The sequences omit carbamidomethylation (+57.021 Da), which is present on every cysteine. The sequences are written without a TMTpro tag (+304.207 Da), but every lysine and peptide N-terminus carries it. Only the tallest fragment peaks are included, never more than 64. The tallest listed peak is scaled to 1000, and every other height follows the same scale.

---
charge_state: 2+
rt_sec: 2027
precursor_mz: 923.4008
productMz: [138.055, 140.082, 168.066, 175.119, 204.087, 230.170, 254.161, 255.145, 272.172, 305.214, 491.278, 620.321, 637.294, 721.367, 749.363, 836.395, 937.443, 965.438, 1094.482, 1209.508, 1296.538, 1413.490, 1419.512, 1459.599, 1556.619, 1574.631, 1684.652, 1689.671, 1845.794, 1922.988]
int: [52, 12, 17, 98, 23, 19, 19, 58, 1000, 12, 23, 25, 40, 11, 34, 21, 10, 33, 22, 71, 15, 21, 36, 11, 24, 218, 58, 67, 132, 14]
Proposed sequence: GEEESEEDSYDPR
Posterior probability: 99%
PTMs: only the fixed ones
Molecular formula: C69[13C]7H113N17[15N]2O34
Precursor error: -0.1 ppm
Backbone bonds with an ion: 11 of 12
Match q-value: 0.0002
Protein's organism: Rattus norvegicus
Observed mass: 1844.787 Da
Order not fixed by the main ion series: G1-E2
Peak assignments: {"y1": 175.119, "y2-H2O": 254.161, "y2-NH3": 255.145, "y2": 272.172, "intact tag": 305.214, "b2": 491.278, "b3": 620.321, "y5": 637.294, "a4": 721.367, "b4": 749.363, "b5": 836.395, "a6": 937.443, "b6": 965.438, "b7": 1094.482, "b8": 1209.508, "b9": 1296.538, "b10": 1459.599, "b11-H2O": 1556.619, "b11": 1574.631, "prec": 1845.794}

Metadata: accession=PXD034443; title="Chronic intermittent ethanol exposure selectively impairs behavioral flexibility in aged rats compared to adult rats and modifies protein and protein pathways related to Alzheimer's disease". The origin of the sample is Rattus norvegicus. Sample conditions: material: hippocampus; time: young adult (8 weeks old at start); tmt mix: ethanol gavage and water gavage rats; fraction: 10. Protease: trypsin. Mass spectrometer: Q Exactive HF.